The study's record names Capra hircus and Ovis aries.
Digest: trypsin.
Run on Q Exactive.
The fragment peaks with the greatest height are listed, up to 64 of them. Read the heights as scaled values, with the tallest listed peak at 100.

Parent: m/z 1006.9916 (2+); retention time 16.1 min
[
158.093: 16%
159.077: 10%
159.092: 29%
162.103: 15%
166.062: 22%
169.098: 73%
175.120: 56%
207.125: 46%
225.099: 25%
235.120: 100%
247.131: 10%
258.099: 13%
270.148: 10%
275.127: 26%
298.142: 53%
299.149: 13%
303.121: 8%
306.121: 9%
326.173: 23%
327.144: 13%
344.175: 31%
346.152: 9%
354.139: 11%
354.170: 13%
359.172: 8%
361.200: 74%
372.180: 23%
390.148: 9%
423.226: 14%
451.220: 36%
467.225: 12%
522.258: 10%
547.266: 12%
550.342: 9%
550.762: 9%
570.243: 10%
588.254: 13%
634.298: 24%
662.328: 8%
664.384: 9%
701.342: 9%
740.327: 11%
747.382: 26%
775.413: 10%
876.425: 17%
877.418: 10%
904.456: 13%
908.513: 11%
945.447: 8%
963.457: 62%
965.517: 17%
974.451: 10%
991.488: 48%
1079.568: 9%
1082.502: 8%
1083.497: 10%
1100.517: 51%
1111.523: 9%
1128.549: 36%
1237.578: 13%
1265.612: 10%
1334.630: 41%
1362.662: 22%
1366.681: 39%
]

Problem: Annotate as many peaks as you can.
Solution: y1 +R 175.120, y4 +VYL 550.342, y5 +N 664.384, y7 +PF 908.513, y8 +G 965.517, y9 +N 1079.568, y11 +GE 1265.612, y12 +T 1366.681, y17^2+ 963.457, y1-NH3 158.093

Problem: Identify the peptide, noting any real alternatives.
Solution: {"SSNTEKTGENGPFNVYLR": "99%"}

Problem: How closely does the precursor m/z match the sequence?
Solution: Error in ppm: +4.3 (calculated m/z 1006.9872).

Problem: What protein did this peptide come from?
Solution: Lipocalin/cytosolic fatty-acid binding domain-containing protein (JEQ12_019604, A0A835ZHN9, Ovis aries), residues 137 to 154 (shared; other genes: 1).

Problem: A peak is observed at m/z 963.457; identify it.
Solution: The peak at m/z 963.457 is assigned to y17^2+, which represents the last 17 residues (SNTEKTGENGPFNVYLR), charge 2+.

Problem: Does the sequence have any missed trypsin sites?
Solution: The peptide has 1, after K6.